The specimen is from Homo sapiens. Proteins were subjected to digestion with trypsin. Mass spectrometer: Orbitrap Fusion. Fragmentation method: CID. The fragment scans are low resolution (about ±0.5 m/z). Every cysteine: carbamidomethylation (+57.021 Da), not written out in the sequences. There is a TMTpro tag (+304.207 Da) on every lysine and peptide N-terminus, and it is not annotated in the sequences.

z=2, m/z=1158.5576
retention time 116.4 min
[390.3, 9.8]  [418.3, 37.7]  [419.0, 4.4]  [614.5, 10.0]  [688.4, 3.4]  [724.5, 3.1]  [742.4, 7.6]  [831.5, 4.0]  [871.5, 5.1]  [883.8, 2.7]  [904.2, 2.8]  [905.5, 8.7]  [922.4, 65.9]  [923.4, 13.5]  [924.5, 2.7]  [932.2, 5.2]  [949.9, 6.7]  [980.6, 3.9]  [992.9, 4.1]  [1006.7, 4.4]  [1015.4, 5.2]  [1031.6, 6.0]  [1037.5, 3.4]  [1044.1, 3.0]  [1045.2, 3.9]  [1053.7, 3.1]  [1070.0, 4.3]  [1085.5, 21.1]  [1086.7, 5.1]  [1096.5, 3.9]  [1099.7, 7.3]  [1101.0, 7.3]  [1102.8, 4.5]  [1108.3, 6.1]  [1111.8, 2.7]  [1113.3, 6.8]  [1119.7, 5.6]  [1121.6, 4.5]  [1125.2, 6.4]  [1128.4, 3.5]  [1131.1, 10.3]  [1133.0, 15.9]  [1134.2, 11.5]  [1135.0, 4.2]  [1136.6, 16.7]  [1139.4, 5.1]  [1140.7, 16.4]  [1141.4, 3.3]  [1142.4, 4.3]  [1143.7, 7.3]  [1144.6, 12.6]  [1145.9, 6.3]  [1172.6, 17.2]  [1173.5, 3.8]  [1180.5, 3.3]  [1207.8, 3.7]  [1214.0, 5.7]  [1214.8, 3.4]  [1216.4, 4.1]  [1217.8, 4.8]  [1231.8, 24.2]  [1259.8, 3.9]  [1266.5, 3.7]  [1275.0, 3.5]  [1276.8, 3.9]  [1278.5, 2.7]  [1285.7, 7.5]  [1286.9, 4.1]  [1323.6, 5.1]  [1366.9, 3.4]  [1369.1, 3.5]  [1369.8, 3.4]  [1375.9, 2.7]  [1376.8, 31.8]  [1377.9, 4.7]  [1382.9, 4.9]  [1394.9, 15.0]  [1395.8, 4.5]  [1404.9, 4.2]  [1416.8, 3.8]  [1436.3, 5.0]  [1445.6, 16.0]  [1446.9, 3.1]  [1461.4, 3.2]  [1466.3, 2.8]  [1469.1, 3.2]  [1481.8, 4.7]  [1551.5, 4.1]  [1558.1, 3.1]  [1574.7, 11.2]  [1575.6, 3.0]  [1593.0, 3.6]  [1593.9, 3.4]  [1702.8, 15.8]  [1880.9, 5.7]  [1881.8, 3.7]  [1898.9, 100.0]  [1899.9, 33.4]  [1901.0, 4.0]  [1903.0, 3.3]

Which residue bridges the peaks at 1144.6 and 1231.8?
The gap comes to 87.2. The residue that fits is serine (S), residue mass 87.0.

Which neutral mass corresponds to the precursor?
2315.101 Da, calculated as (m/z − 1.00728) × 2.

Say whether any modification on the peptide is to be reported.
No.

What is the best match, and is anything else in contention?
LPVQECLSYPTCTQCR, very high

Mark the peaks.
a1 (390.3); b1 (418.3); b3 (614.5); b4 (742.4); b5 (871.5); y7-NH3 (905.5); y7 (922.4); y7 13C (923.4); b6 (1031.6); y8 (1085.5); y8 13C (1086.7); b7 (1144.6); y9 (1172.6); y9 13C (1173.5); b8 (1231.8); y10 (1285.7); b9-H2O (1376.8); b9 (1394.9); b9 13C (1395.8); y11 (1445.6); y12 (1574.7); y12 13C (1575.6); b11 (1593.0); b11 13C (1593.9); y13 (1702.8); y15-H2O (1880.9); y15 (1898.9); y15 13C (1899.9)

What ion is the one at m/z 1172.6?
Ion y9 is the peak at m/z 1172.6: the last 9 residues (SYPTCTQCR), charge 1+.

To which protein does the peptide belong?
Plexin-B2 (PLXNB2, O15031), residues 464 to 479.

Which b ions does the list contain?
b1, b3, b4, b5, b6, b7, b8, b9 and b11.

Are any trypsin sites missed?
The peptide contains none.